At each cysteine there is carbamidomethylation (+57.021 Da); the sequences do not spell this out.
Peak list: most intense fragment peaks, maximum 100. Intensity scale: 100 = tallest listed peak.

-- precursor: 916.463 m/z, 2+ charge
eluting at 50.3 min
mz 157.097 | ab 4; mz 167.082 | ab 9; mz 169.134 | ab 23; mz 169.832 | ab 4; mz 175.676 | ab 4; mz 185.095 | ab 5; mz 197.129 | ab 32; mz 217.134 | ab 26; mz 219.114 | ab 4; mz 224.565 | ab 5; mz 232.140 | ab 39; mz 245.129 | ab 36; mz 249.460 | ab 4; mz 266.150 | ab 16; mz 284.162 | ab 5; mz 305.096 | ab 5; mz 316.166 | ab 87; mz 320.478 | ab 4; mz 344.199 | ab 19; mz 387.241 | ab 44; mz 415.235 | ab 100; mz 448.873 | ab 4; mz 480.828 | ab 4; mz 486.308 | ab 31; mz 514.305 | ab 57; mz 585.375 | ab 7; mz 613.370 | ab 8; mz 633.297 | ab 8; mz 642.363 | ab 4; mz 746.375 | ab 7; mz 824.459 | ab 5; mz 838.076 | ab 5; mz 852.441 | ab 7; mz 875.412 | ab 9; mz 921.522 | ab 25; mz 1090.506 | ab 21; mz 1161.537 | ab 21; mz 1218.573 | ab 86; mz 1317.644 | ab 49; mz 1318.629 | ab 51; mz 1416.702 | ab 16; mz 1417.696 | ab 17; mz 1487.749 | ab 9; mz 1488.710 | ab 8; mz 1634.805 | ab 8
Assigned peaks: 232.140 [y2 +GR], 633.297 [y6], 746.375 [y7 +I], 875.412 [y8 +E], 1090.506 [y10 +TN], 1161.537 [y11 +A], 1218.573 [y12 +G], 1317.644 [y13 +V], 1416.702 [y14 +V], 1487.749 [y15 +A], 1634.805 [y16 +F], 197.129 [b2 +VP], 344.199 [b3 +F], 415.235 [b4 +A], 514.305 [b5 +V], 613.370 [b6 +V], 824.459 [b9-18], 169.134 [a2], 387.241 [a4], 486.308 [a5], 585.375 [a6], 157.097 [int VG], 217.134 [int PF-28], 219.114 [int FA], 245.129 [int PF], 316.166 [int PFA], 1417.696 [y14+i]
Possible peptides:
#1 VPFAVVGATNEITNADGR isolated at M+1: 90%
PTMs: none
Elemental formula: C79H127N23O27
Explained intensity: 82%
Backbone bonds with an ion: 11 of 17
Taxon: Sordaria macrospora
Residues whose order the peaks leave open: V1-P2, T9-N10, T13-D16, G17-R18

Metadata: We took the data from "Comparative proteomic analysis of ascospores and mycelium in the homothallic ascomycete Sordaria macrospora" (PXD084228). Organism of origin: Sordaria macrospora. Mycelium (liquid SWG, 4 days) or ascospores (solid SWG, 9-12 days) ground in liquid nitrogen, lysed; 12% SDS-PAGE lanes cut into 6 slices, in-gel digestion, C18 STAGE tips; nanoLC C18 on Q Exactive HF, data-dependent top-10 HCD. Cleavage enzyme: trypsin. Data were collected with HCD fragmentation on Q Exactive HF.